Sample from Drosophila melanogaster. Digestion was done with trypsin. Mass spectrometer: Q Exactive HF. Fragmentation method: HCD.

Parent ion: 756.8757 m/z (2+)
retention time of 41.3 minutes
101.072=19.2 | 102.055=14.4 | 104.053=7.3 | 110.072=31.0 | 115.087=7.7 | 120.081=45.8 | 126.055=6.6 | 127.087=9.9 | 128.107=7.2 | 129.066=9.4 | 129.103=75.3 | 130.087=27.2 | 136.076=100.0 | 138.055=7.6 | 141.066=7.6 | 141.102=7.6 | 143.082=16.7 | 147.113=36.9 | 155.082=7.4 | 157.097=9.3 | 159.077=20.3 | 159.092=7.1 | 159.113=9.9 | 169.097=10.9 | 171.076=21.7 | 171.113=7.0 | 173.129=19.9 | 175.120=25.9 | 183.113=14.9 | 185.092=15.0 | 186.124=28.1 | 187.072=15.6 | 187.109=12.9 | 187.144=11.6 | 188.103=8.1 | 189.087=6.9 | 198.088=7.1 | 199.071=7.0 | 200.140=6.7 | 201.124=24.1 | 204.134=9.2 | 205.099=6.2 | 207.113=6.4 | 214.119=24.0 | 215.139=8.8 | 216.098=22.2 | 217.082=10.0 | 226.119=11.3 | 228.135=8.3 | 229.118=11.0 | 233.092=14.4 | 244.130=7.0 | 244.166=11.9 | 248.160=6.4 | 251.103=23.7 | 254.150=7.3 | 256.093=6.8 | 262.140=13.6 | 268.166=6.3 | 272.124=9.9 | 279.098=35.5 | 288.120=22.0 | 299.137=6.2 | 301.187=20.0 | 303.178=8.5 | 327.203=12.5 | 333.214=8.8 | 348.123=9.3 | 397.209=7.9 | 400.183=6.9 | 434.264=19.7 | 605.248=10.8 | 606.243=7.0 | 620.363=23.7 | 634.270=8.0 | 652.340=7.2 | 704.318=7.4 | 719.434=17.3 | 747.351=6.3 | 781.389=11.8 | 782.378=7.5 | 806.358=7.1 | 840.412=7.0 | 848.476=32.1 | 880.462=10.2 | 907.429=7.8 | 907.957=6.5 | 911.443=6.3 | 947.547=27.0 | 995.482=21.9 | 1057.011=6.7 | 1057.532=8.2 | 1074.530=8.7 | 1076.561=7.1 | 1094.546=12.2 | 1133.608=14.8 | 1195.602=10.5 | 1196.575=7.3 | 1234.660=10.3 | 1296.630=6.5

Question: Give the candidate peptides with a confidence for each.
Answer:
* YDTGEVEVSVTSVK | secure

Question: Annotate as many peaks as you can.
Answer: 102.055 [imm E], 129.103 [y1-H2O], 130.087 [y1-NH3], 136.076 [imm Y], 147.113 [y1], 251.103 [a2], 279.098 [b2], 288.120 [internal TGE], 333.214 [y3], 434.264 [y4], 620.363 [y6], 719.434 [y7], 848.476 [y8], 947.547 [y9], 1133.608 [y11], 1234.660 [y12]

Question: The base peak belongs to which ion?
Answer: Assignment for m/z 136.076: imm Y, i.e. the immonium ion of tyrosine.

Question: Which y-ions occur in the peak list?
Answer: y1, y3, y4, y6, y7, y8, y9, y11 and y12.

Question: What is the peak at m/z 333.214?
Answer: Assignment for m/z 333.214: y3, i.e. the last 3 residues (SVK), charge 1+.

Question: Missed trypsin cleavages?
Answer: None present.